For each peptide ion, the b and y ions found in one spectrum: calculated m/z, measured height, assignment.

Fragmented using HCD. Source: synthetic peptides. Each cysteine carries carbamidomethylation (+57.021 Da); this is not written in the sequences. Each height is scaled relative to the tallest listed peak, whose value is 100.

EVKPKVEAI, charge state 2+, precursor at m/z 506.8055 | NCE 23
881.509: 10% "b8"
810.472: 15% "b7"
784.493: 41% "y7"
681.429: 7% "b6"
656.398: 100% "y6"
582.361: 4% "b5"
559.345: 3% "y5"
454.266: 4% "b4"
442.284: 48% "y8++"
441.258: 31% "b8++"
431.250: 2% "y4"
405.740: 7% "b7++"
392.750: 37% "y7++"
357.213: 3% "b3"
332.182: 7% "y3"
229.118: 21% "b2"
203.139: 26% "y2"
132.102: 18% "y1"

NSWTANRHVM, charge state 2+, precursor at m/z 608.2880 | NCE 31
1101.526: 3% "y9"
1014.494: 30% "y8"
967.449: 28% "b8"
830.390: 14% "b7"
828.414: 100% "y7"
727.367: 47% "y6"
656.330: 19% "y5"
551.267: 25% "y9++"
533.763: 25% "b9++"
507.751: 34% "y8++"
489.209: 3% "b4"
484.228: 52% "b8++"
414.711: 7% "y7++"
388.162: 21% "b3"
386.186: 6% "y3"
249.127: 21% "y2"
202.082: 26% "b2"
150.058: 5% "y1"

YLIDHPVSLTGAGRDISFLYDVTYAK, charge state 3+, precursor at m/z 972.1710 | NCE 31
1434.715: 1% "y12"
1384.700: 2% "b25++"
1319.688: 5% "y11"
1319.679: 5% "y24++"
1267.668: 3% "b12"
1267.650: 3% "b23++"
1263.137: 5% "y23++"
1217.126: 3% "b22++"
1206.604: 4% "y10"
1205.624: 5% "y22++"
1196.631: 1% "b11"
1167.592: 15% "b21++"
1137.094: 42% "y21++"
1110.078: 2% "b20++"
1088.568: 3% "y20++"
1039.034: 6% "y19++"
1028.547: 8% "b19++"
995.518: 2% "y18++"
972.504: 100% "y8"
972.005: 9% "b18++"
938.976: 3% "y17++"
925.478: 1% "b8"
898.471: 3% "b17++"
888.452: 2% "y16++"
859.420: 2% "y7"
854.954: 2% "b16++"
838.446: 3% "b7"
798.412: 4% "b15++"
740.899: 1% "b14++"
739.377: 1% "b6"
696.356: 2% "y6"
642.325: 16% "b5"
581.329: 6% "y5"
505.266: 3% "b4"
482.261: 8% "y4"
381.213: 7% "y3"
277.155: 12% "b2"
218.150: 9% "y2"
147.113: 6% "y1"

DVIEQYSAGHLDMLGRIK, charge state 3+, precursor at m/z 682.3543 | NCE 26
1139.635: 3% "y10"
945.555: 3% "y8"
915.980: 59% "y16++"
859.438: 100% "y15++"
794.917: 49% "y14++"
730.888: 42% "y13++"
717.444: 3% "y6"
649.356: 26% "y12++"
605.840: 6% "y11++"
585.288: 4% "b5"
570.321: 2% "y10++"
473.319: 3% "y4"
457.229: 10% "b4"
328.187: 14% "b3"
260.197: 2% "y2"
215.103: 33% "b2"
147.113: 9% "y1"

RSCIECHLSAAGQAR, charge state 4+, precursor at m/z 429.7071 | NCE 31
943.387: 6% "b7"
806.328: 27% "b6"
773.426: 6% "y8"
660.342: 19% "y7"
607.774: 19% "b10++"
573.310: 6% "y6"
572.255: 77% "b9++"
528.739: 38% "b8++"
502.273: 32% "y5"
472.197: 57% "b7++"
431.236: 100% "y4"
404.171: 34% "b3"
374.215: 38% "y3"
246.156: 41% "y2"
244.140: 9% "b2"
202.589: 6% "b3++"
175.119: 80% "y1"

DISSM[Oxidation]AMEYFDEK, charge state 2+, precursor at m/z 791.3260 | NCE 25
1353.534: 86% "y11"
1266.502: 67% "y10"
1179.470: 63% "y9"
1032.434: 25% "y8"
961.397: 27% "y7"
830.357: 37% "y6"
701.314: 32% "y5"
677.271: 92% "y11++"
590.238: 37% "y9++"
538.251: 30% "y4"
391.182: 32% "y3"
316.150: 24% "b3"
276.155: 27% "y2"
229.118: 100% "b2"
147.113: 38% "y1"